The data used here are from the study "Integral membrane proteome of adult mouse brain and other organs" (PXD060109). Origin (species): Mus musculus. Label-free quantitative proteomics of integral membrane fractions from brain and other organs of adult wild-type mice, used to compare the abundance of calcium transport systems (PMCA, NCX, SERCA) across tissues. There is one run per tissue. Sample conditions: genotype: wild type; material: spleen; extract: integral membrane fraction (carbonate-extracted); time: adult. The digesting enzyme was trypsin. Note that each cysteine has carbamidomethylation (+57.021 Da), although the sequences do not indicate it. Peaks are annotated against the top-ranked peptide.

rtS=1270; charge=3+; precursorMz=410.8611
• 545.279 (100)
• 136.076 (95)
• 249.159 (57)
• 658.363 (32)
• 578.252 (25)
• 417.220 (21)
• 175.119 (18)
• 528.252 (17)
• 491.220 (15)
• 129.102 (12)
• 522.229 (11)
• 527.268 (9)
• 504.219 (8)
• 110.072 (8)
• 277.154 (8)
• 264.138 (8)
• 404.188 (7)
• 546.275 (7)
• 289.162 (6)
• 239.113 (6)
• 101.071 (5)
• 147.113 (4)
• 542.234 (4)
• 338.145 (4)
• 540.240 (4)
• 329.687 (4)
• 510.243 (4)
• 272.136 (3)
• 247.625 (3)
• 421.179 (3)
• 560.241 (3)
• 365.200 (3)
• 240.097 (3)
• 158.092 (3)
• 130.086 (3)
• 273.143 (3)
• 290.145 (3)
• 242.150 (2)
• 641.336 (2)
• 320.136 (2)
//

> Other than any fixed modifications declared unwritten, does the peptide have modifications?
No modifications to list.

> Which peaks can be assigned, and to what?
y1 +R	175.119
y2 +D	290.145
y3 +N	404.188
y4 +S	491.220
y5 +S	578.252
b3 +EAH	338.145
b5 +TT	540.240
y1-17	158.092
y2-18	272.136
y5-18	560.241
b3-18	320.136
b4-18	421.179
b5-18	522.229
immonium H	110.072

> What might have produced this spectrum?
EAHTTISSNDR - 99%

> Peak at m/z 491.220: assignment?
At m/z 491.220 the ion is y4, which denotes the last 4 residues (SNDR), charge 1+.

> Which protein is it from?
Endoplasmic reticulum aminopeptidase 1 (Erap1, Q9EQH2), residues 615 to 625.

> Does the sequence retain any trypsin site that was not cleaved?
There are none.

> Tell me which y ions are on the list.
y1, y2, y3, y4 and y5.